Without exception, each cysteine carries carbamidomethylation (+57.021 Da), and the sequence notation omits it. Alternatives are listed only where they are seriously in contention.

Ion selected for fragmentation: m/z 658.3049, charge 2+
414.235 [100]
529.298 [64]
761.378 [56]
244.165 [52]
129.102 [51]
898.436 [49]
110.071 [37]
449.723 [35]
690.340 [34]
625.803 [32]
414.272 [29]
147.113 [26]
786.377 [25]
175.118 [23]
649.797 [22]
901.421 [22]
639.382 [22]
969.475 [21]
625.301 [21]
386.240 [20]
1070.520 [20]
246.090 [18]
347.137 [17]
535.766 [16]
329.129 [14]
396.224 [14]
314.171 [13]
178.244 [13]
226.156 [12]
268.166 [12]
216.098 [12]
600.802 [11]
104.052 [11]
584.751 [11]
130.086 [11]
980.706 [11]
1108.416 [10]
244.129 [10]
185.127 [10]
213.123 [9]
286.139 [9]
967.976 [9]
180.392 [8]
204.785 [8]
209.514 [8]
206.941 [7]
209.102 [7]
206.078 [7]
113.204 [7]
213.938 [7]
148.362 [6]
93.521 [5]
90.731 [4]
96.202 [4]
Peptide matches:
1) MNTAHASEEGIR: 0.99
Mods: none
Formula: C52H86N18O20S
Calculated monoisotopic mass: 1314.5986 Da
Precursor mass error: -2.6 ppm
Matched intensity: 34%
Cleavages seen: 6 of 11
Measured neutral mass: 1314.595 Da
Order not fixed by the main ion series: M1-N2, S7-I11
Peak identities:
104.052 → Imm-M
110.071 → Imm-H
175.118 → y1+
246.090 → b2+
329.129 → b3-H2O+
347.137 → b3+
449.723 → y8++
535.766 → y10++
649.797 → parent-NH3++
690.340 → y6+
761.378 → y7+
898.436 → y8+
969.475 → y9+
1070.520 → y10+

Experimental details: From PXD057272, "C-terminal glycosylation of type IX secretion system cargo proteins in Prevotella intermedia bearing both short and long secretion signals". The origin of the sample is Prevotella intermedia ATCC 25611 = DSM 20706. Anaerobic culture 24 h; membrane, vesicle and culture fluid fractions; partial TFMS deglycosylation; SDS-PAGE into 12 gel segments, in-gel trypsin digestion; nanoLC-MS/MS on Orbitrap Fusion Lumos with FAIMS (-25/-45 V), HCD and targeted CID. Experimental condition: strain: ATCC 25611; medium: brain-heart infusion and tryptic soy broth with hemin, vitamin K and cysteine; time: 24 h growth. The protein sample was treated with trypsin for digestion. These spectra were measured on Orbitrap Fusion Lumos.